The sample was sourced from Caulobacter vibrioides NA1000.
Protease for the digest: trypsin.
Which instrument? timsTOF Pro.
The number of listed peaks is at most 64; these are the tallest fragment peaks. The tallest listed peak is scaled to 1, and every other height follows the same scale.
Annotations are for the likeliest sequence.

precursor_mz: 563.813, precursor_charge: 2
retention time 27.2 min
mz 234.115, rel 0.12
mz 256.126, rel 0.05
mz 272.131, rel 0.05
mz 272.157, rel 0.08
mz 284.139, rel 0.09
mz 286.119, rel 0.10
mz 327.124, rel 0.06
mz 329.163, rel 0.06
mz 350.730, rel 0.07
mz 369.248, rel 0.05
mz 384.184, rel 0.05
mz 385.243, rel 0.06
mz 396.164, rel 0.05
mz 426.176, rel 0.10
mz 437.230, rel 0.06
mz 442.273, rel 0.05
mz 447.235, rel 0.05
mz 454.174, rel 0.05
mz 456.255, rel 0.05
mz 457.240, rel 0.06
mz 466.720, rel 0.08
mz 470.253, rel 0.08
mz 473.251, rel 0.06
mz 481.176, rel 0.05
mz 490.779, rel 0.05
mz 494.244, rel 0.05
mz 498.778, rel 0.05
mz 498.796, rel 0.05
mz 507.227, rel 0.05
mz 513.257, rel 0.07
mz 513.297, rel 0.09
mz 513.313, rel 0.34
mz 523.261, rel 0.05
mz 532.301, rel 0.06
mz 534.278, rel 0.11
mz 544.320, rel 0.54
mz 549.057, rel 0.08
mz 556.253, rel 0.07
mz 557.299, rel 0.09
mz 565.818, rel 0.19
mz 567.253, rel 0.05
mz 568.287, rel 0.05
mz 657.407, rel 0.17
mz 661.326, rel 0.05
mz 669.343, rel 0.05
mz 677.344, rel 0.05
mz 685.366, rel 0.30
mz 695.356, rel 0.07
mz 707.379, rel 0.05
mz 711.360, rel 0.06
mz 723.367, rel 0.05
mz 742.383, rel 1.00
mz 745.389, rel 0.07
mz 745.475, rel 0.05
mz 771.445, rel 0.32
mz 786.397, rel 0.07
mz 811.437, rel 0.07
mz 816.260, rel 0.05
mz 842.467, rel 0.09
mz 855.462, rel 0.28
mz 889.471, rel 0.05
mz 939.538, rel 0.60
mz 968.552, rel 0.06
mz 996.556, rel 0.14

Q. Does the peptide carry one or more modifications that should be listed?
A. Modifications to report: none.

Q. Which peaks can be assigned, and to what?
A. y5 513.313, y7 685.366, y8 742.383, y9 855.462, y10 968.552, b3 272.157, b4 385.243, b5 442.273, b8 711.360

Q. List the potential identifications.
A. SALIGGDPVAAR
Confidence in the match: very high

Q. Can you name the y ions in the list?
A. y5, y7, y8, y9 and y10.

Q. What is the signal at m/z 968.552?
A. Ion y10 is the peak at m/z 968.552: the last 10 residues (LIGGDPVAAR), charge 1+.